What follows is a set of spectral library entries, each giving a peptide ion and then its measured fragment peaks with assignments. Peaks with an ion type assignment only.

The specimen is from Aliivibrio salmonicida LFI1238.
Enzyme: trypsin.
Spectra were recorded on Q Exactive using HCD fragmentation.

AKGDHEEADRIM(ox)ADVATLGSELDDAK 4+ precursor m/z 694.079
• 197.1285 : 65 = int TL-H2O
• 200.1393 : 127 = b2
• 201.1233 : 70 = y2-NH3
• 215.1390 : 100 = int TL
• 217.0819 : 73 = int SE
• 218.1499 : 281 = y2
• 240.1343 : 54 = b3-NH3
• 256.0927 : 94 = int GSE-H2O
• 258.1447 : 69 = int LGS
• 274.1034 : 56 = int GSE
• 333.1767 : 183 = y3
• 344.1447 : 56 = int LDD
• 372.1880 : 89 = b4
• 448.2040 : 179 = y4
• 509.2440 : 93 = b5
• 519.2318 : 159 = b14 3+
• 561.2884 : 306 = y5
• 690.3294 : 134 = y6
• 777.3618 : 253 = y7
• 778.3435 : 534 = b14 2+
• 816.3714 : 126 = y8-H2O
• 827.8778 : 355 = b15 2+
• 834.3834 : 999 = y8
• 863.3961 : 353 = b16 2+
• 904.9151 : 402 = b17-H2O 2+
• 913.9203 : 242 = b17 2+
• 947.4681 : 164 = y9
Posterior probability: 0.99